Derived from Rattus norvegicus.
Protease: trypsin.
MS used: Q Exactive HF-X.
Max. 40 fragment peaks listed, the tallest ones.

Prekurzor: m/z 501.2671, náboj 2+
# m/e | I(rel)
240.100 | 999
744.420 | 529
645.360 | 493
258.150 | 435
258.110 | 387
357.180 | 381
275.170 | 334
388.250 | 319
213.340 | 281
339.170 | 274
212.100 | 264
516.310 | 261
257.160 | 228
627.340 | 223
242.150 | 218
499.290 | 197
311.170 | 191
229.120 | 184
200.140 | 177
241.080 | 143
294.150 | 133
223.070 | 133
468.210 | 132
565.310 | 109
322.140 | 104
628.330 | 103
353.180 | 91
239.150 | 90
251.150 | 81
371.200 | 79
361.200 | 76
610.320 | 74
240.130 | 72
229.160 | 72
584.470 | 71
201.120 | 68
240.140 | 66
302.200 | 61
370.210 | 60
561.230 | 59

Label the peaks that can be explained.
275.170 -> y2, 388.250 -> y3, 516.310 -> y4, 645.360 -> y5, 744.420 -> y6, 258.110 -> b2, 357.180 -> b3, 257.160 -> y2-H2O, 258.150 -> y2-NH3, 499.290 -> y4-NH3, 627.340 -> y5-H2O, 628.330 -> y5-NH3, 240.100 -> b2-H2O, 241.080 -> b2-NH3, 339.170 -> b3-H2O, 468.210 -> b4-H2O, 242.150 -> internal QI

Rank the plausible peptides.
EQVEQIQK (0.99)

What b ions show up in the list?
b2 and b3.